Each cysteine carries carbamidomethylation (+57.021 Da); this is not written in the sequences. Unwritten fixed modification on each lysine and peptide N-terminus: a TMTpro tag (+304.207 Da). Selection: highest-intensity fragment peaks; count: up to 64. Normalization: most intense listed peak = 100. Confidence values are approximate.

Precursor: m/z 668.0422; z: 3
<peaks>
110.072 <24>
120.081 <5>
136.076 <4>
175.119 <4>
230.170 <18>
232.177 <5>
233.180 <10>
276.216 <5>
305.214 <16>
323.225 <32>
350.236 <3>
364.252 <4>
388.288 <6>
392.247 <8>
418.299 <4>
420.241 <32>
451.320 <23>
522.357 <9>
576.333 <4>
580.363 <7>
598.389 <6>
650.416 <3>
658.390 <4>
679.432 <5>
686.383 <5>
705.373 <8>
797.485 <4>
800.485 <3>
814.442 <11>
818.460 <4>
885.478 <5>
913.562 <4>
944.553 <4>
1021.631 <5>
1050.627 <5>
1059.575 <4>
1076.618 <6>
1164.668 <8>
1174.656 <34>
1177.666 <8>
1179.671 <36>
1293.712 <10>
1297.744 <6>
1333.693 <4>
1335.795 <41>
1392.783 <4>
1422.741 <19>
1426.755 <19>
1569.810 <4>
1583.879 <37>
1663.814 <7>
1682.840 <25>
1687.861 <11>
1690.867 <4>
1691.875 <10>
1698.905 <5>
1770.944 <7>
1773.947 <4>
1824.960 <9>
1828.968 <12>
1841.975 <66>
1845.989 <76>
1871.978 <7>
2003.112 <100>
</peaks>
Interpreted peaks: 120.081 = Imm-F, 305.214 = cleaved tag, 392.247 = a1+, 420.241 = b1+, 451.320 = y1+, 576.333 = b3+, 598.389 = y2+, 705.373 = b4+, 818.460 = b5+, 1297.744 = y8+, 1333.693 = b9+
Candidate: DGVELTREEAFK
Est. probability: 0.90
Runners-up: n/a
Modified residues: only the fixed ones
Monoisotopic mass: 2001.1028 Da
Cleavages seen: 7 of 11
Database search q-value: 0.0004
Species: Python bivittatus
Neutral mass: 2001.105 Da

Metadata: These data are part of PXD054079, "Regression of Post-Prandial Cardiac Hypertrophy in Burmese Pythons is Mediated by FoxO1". Taxonomy: Python bivittatus. The sample: material: heart ventricle tissue; mixed: pooled feeding timepoints (TMT multiplex). Protease used: trypsin. Spectra from Q Exactive HF-X. The peak lists were processed by MaxQuant, which moves fragments of known charge to their 1+ m/z.